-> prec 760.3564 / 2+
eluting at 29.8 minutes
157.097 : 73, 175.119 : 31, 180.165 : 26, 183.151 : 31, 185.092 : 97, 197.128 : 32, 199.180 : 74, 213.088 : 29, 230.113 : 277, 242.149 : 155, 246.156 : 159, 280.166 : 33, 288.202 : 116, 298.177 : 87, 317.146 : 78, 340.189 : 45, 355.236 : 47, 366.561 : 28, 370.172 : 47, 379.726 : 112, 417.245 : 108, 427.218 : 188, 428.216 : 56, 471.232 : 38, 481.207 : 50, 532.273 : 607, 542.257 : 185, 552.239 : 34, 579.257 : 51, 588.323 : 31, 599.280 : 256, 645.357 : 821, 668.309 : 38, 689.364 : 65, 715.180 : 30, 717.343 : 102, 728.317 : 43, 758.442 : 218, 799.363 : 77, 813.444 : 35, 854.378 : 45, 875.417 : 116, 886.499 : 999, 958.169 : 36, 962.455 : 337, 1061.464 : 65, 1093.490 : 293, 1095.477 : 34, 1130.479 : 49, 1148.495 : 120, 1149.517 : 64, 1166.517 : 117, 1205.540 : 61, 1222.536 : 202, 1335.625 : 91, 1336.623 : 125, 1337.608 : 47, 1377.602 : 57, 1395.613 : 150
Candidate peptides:
#1 SPLEMSDATLNDAR | 0.99
Elemental formula: C61H102N18O25S | Calculated monoisotopic mass: 1518.6984 Da | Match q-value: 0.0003 | Protein's organism: Ferrimicrobium acidiphilum
Assigned peaks: a2 (157.097), y1 (175.119), b2 (185.092), y2 (246.156), b3-H2O (280.166), b3 (298.177), int. PLE (340.189), b4 (427.218), y12++ (668.309), y6 (689.364), y8 (875.417), y9 (962.455), y10 (1093.490), y11 (1222.536), y12 (1335.625), y12 isotope (1336.623)

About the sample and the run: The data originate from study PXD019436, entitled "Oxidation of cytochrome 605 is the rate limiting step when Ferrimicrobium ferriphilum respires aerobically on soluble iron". Organism: Ferrimicrobium acidiphilum DSM 19497. Sample details: strain: DSM 19497; material: cells. The proteins had been digested by trypsin. The fragmentation method was HCD, and the measurements were made on Orbitrap Fusion.